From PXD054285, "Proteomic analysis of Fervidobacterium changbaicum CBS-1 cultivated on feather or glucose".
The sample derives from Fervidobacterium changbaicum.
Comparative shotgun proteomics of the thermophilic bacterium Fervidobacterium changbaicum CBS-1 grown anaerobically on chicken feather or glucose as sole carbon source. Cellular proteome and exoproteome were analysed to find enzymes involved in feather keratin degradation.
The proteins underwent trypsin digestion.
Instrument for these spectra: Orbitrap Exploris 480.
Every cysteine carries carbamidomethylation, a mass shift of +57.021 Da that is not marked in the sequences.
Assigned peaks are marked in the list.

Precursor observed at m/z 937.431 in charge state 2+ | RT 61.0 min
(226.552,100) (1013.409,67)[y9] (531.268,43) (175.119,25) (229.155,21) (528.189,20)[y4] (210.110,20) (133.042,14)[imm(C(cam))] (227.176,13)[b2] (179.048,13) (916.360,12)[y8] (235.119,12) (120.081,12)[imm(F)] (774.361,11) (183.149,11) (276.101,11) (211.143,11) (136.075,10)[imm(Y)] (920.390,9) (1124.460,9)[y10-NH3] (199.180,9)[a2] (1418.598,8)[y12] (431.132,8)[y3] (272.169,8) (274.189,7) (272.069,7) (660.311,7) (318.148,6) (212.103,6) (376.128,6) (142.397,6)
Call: ILATGYNQPPSGFPHCD - probable, 90%
PTMs: only the fixed ones | Calculated mass: 1872.8465 Da | Share of listed intensity explained: 35% | Cleavages seen: 6 of 16 | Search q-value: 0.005 | Protein: Deoxycytidylate deaminase (CBS1_03140, A0ABX5QQU1) | Protein positions: 54-70 | Precursor neutral mass: 1872.847 Da | Termini: one end was not made by the enzyme | Order not fixed by the main ion series: A3-G5, Y6-Q8, P10-F13, H15-D17